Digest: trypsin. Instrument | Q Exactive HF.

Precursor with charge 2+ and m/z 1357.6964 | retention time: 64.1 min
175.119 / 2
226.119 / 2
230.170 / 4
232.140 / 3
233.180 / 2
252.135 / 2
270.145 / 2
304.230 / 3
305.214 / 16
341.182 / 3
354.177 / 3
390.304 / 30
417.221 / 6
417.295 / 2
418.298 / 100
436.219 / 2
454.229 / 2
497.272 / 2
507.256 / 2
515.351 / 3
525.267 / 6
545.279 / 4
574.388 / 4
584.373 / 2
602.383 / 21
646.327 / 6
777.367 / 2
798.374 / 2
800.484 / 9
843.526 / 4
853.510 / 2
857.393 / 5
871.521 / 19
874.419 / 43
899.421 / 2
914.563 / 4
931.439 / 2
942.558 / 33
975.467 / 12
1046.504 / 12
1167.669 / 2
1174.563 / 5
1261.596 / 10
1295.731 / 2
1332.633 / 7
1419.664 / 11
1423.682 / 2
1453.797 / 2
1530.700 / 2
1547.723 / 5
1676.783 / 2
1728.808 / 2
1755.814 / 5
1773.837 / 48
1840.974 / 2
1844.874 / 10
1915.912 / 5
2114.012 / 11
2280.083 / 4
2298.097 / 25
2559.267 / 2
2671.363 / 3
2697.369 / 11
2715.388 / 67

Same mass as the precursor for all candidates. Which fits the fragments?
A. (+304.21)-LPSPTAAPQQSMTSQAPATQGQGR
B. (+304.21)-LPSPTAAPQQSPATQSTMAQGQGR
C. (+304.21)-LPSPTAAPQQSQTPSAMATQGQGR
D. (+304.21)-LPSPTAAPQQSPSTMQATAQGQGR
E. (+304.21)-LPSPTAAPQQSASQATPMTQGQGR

Which one? E, (+304.21)-LPSPTAAPQQSASQATPMTQGQGR. Matched b and y ions: 16 for A, 15 for B, 16 for C, 15 for D and 24 for E.

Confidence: confident, 99%
Ions assigned:
175.119	y1
226.119	PQ internal
232.140	y2
252.135	PTA-H2O internal
270.145	PTA internal
305.214	tag ion
341.182	PTAA internal
354.177	PQQ internal
390.304	a1
417.221	y4
418.298	b1
454.229	PSPTA internal
515.351	b2
525.267	PSPTAA internal
545.279	y5
574.388	a3
584.373	b3-H2O
602.383	b3
646.327	y6
777.367	y7
800.484	b5
843.526	a6
853.510	b6-H2O
857.393	y8-NH3
871.521	b6
874.419	y8
914.563	a7
942.558	b7
975.467	y9
1046.504	y10
1167.669	b9
1174.563	y11
1261.596	y12
1295.731	b10
1332.633	y13
1419.664	y14
1453.797	b12
1530.700	y15-NH3
1547.723	y15
1755.814	y17-NH3
1840.974	b16
2280.083	y23-NH3